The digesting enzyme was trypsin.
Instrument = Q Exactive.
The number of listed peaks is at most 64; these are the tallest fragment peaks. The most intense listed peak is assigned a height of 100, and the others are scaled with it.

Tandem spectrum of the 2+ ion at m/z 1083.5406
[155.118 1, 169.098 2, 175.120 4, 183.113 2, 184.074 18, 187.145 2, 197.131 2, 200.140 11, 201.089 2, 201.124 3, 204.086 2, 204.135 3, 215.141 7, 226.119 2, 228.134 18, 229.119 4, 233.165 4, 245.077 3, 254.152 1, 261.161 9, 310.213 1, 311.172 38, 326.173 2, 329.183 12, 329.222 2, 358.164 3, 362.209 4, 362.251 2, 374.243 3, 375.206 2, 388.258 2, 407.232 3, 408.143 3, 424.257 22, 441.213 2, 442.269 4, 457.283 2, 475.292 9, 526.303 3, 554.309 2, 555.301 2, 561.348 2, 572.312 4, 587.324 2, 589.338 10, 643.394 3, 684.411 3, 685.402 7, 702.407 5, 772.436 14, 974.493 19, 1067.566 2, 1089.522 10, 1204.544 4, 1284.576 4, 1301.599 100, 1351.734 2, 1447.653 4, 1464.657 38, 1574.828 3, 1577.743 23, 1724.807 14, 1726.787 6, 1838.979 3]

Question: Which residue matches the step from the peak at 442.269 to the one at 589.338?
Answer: The peaks are 147.069 apart, matching phenylalanine (F) with residue mass 147.068.

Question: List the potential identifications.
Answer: NLTLFLYPDDSDEAGNLLR - 99%

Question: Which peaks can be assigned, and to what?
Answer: y12 at 1301.599, y13 at 1464.657, b3-H2O at 311.172, y14 at 1577.743, b4-H2O at 424.257, y9 at 974.493, b2 at 228.134, y15 at 1724.807, y7 at 772.436, b3 at 329.183, a2 at 200.140, b5 at 589.338, y10 at 1089.522, internal LF at 261.161, internal LTLF at 475.292, b6-NH3 at 685.402, internal LT at 215.141, b6 at 702.407, internal TLF at 362.209, y11 at 1204.544, b5-NH3 at 572.312, b4 at 442.269, y1 at 175.120, y12-NH3 at 1284.576, y13-NH3 at 1447.653, internal LF-CO at 233.165, internal DE at 245.077, internal LFL at 374.243, y6 at 643.394, b6-H2O at 684.411, internal LT-H2O at 197.131, internal LT-CO at 187.145, internal EA at 201.089